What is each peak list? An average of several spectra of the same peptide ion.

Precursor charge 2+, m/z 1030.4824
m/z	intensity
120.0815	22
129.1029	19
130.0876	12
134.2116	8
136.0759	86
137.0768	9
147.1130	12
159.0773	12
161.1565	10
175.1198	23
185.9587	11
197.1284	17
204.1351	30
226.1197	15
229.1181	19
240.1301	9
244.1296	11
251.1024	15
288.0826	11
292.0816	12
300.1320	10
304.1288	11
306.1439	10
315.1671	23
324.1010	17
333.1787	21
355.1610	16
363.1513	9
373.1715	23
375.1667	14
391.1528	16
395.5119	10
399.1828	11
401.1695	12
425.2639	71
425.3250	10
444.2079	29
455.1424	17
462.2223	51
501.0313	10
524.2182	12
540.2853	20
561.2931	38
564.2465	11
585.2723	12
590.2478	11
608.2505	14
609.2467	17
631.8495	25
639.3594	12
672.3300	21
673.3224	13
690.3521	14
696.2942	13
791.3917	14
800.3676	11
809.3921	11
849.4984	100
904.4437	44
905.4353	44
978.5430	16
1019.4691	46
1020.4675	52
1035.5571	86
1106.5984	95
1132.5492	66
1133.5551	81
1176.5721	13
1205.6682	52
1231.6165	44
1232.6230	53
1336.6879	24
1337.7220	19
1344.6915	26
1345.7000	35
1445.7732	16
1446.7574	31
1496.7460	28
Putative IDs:
- DN[+0.9840]GIYC[+57.0215]MVAGEPIVDHIR	99%
Mods: deamidation on N2 and carbamidomethylation on C6 | Backbone bonds with an ion: 13 of 17 | Source protein: Hydrogenase-2 small chain (hybO, P69741) | Position in protein: 125-142
Fragment assignments: 136.08: immonium Y, 137.08: immonium Y iso1, 175.12: y1, 288.08: b3, 355.16: int. AGEP, 373.17: a4, 391.15: int. C[+57.0215]MV, 401.17: b4, 425.26: y3, 455.14: int. YC[+57.0215]M, 540.29: y4, 639.36: y5, 849.50: y7, 978.54: y8, 1035.56: y9, 1106.60: y10, 1205.67: y11, 1336.69: y12, 1496.75: y13

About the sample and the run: Organism(s): Escherichia coli. Fragment ions were generated by HCD.